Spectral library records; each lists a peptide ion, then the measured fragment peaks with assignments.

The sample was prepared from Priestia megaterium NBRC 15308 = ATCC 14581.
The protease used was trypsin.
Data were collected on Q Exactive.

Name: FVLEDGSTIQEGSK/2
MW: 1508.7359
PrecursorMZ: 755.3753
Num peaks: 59
114.040 1
120.081 97 F immonium
126.097 1
129.102 8 y1-H2O+
130.086 5 y1-NH3+
131.288 1
132.057 1
147.113 7 y1+
152.107 2
181.689 2
185.165 4 internal VL-CO
187.340 1
197.126 1 internal TI-H2O
208.495 1
213.160 3 internal VL
215.139 12 internal TI
219.149 100 a2+
242.148 2 internal IQ
243.133 10 internal LE
247.144 50 b2+
259.108 2
270.145 4
271.752 1
287.211 1
291.165 12 y3+
301.189 2
316.170 1
325.112 2
358.161 4 internal LED
360.227 3 b3+
380.229 2
398.239 18
402.200 4 y4-H2O+
420.212 9 y4+
436.148 3
454.155 2
456.210 2
530.257 7 y5-H2O+
531.242 15 y5-NH3+
548.265 11 y5+
567.240 2
578.853 2
598.289 2
661.347 5 y6+
762.399 6 y7+
821.539 1
849.424 5 y8+
906.460 12 y9+
907.448 2
940.641 1
958.677 2
1003.458 5 y10-H2O+
1021.476 17 y10+
1132.517 2 y11-H2O+
1150.506 8 y11+
1263.591 3 y12+
1311.051 2
1354.901 2
1464.653 2
Confidence: confident, 99%

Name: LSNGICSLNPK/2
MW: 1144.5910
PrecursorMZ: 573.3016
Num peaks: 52
84.045 7
84.081 28 K-NH3 immonium
86.097 100 L/I immonium
87.056 14 N immonium
97.746 3
101.283 2
112.087 2
120.081 2
125.107 2
129.066 5
129.102 22 y1-H2O+
130.065 7
130.086 8 y1-NH3+
136.075 9
143.117 5
147.112 14 y1+
155.081 5
155.118 7
157.133 19
172.071 5 internal NG
173.128 17 a2+
175.119 9
183.113 4 b2-H2O+
185.128 7
185.164 4
196.145 6
197.128 9
201.123 14 b2+
222.123 2
223.315 2
226.155 4 y2-H2O+
227.102 3
244.165 24 y2+
259.105 2 internal SNG
260.197 5
285.157 5 internal NGI
296.158 4
299.389 2
309.155 6
318.093 4
327.166 6
341.182 5 y3-NH3+
358.208 4 y3+
373.207 5
460.127 2
661.332 18 y6+
662.061 2
831.435 3 y8+
839.594 3
840.211 2
1142.777 3
1174.139 3
Confidence: confident, 99%

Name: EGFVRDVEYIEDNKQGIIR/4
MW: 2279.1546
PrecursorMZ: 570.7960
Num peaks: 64
158.093 4 y1-NH3+
169.061 6 b2-H2O+
175.119 39 y1+
187.071 11 b2+
205.097 5 internal GF
209.092 7
215.139 9
219.149 8
226.118 17
243.138 6
247.107 7
249.160 36 internal YI-CO
265.118 9 internal EY-CO
271.176 10 y2-NH3+
272.135 14 internal RD
277.155 7 internal YI
286.139 11
288.134 7
288.203 20 y2+
293.113 5 internal EY
299.171 5 internal QGI
316.129 4 b3-H2O+
323.134 10
343.209 42
371.201 12 internal VRD
387.202 20
401.286 6 y3+
411.222 6
415.198 6 b4-H2O+
434.167 10
442.278 8
452.177 8
458.308 83 y4+
500.247 15 internal RDVE
518.272 6 internal FVRD
568.356 13
580.238 5
586.367 75 y5+
599.314 5
614.343 14
663.310 5
686.325 100 b6-H2O+
697.434 5 y6-NH3+
714.462 27 y6+
724.446 7
741.452 6
742.453 11
757.399 20
785.393 32 b7-H2O+
803.403 6 b7+
811.478 18 y7-NH3+
828.504 51 y7+
886.442 22
914.436 76 b8-H2O+
926.506 12 y8-NH3+
932.446 6 b8+
943.531 39 y8+
1037.537 14
1049.506 11
1054.560 52 y9-H2O+
1072.573 48 y9+
1077.499 19 b9-H2O+
1185.659 22 y10+
1348.724 9 y11+
Confidence: confident, 99%

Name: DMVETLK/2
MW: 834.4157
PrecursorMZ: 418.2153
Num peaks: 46
61.011 3
67.411 2
70.066 2
72.081 15 V immonium
84.045 1 E-H2O immonium
84.081 10 K-NH3 immonium
86.097 17 L/I immonium
88.040 9 a1+
89.060 2
98.024 1
104.053 10 M immonium
106.049 1
110.071 3
120.081 4
126.055 1
129.102 9 y1-H2O+
130.086 8 y1-NH3+
136.075 1
142.032 2
145.049 2
147.113 10 y1+
153.066 14
154.049 2
157.134 1
159.059 4
170.027 2
171.076 100
175.118 1
187.143 1
201.069 2
201.123 3 internal VE-CO
203.121 3
205.063 1
213.087 1
219.079 55 a2+
229.063 5 b2-H2O+
229.119 2 internal VE
247.074 8 b2+
260.196 3 y2+
312.153 1 internal VET-H2O
330.165 3 internal VET
347.973 2
361.244 3 y3+
472.273 1 y4-H2O+
490.289 2 y4+
589.357 2 y5+
Confidence: confident, 98%

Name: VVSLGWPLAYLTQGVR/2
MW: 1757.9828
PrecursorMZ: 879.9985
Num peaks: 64
129.102 3
130.065 2
132.081 3
136.076 3 Y immonium
159.091 15 W immonium
171.149 9 a2+
173.128 5 internal SL-CO
175.119 5 y1+
183.149 4 internal PL-CO
187.087 2
187.108 3 internal VS
197.129 2
199.144 9 b2+
201.123 4 internal SL
211.144 6 internal PL
213.138 5
216.113 4 internal GW-CO
223.107 2
226.119 2
240.135 1 internal SLG-H2O
242.150 5
244.108 10 internal GW
258.144 4 internal SLG
268.165 11 b3-H2O+
282.181 6 internal PLA
286.177 3 b3+
294.179 1
297.156 2
312.206 2
315.167 2
329.218 2
339.201 8
343.177 3
357.213 2 internal VSLG
381.194 8
381.244 2 b4-H2O+
398.219 3
409.185 8
411.258 2
412.195 2
416.229 2
426.214 6
442.242 2 y4-NH3+
444.223 2 internal SLGW
445.243 1 y8-H2O++
459.264 1 y4+
508.255 3
525.281 6
543.291 4 y5-NH3+
560.318 3 y5+
568.896 1
642.357 2 b6+
673.396 5 y6+
836.462 8 y7+
907.504 7 y8+
908.491 1
1020.581 5 y9+
1073.605 2
1099.630 3 y10-H2O+
1100.605 2 y10-NH3+
1117.636 100 y10+
1303.708 3 y11+
1304.743 1
1360.744 12 y12+
Confidence: confident, 99%